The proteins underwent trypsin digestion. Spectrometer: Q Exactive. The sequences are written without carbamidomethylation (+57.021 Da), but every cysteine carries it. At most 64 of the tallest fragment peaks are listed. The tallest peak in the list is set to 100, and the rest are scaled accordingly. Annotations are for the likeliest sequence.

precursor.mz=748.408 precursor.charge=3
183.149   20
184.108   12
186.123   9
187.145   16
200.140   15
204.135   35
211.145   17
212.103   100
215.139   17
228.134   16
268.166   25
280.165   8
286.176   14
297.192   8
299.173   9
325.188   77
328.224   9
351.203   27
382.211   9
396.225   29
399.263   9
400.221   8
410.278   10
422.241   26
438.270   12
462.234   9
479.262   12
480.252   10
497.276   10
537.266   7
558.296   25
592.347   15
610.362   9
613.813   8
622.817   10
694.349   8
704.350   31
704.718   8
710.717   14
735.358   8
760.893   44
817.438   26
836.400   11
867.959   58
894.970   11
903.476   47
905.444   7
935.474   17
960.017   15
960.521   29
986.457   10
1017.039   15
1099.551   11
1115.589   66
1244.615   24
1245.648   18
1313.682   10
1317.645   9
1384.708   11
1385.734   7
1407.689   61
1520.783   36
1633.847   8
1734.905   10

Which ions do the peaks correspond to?
204.135 -> y(2)+, 351.203 -> y(3)+, 422.241 -> y(4)+, 537.266 -> y(5)+, 905.444 -> y(8)+, 1115.589 -> y(10)+, 558.296 -> y(10)++, 1244.615 -> y(11)+, 622.817 -> y(11)++, 1407.689 -> y(12)+, 704.350 -> y(12)++, 1520.783 -> y(13)+, 760.893 -> y(13)++, 1633.847 -> y(14)+, 817.438 -> y(14)++, 1734.905 -> y(15)+, 867.959 -> y(15)++, 903.476 -> y(16)++, 960.017 -> y(17)++, 1017.039 -> y(18)++, 710.717 -> y(19)+++, 211.145 -> b(2)+, 325.188 -> b(3)+, 438.270 -> b(4)+, 610.362 -> b(6)+, 186.123 -> y(2)-H2O+, 613.813 -> y(11)-H2O++, 894.970 -> y(16)-NH3++, 592.347 -> b(6)-H2O+, 183.149 -> a(2)+, 297.192 -> a(3)+, 410.278 -> a(4)+, 184.108 -> int(PN-CO), 187.145 -> int(TI-CO), 200.140 -> int(NL-CO), 212.103 -> int(PN), 215.139 -> int(TI), 228.134 -> int(NL), 268.166 -> int(LAT-H2O), 286.176 -> int(LAT), 299.173 -> int(NLA), 328.224 -> int(TII), 396.225 -> int(PNLA), 399.263 -> int(LATI), 400.221 -> int(NLAT), 497.276 -> int(PNLAT), 694.349 -> int(PIRPDD), 960.521 -> y(17)++ M+1

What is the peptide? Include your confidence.
IPNLATIIYEPIRPDDAFGK
Chance of being right: 0.99
Next best: nothing close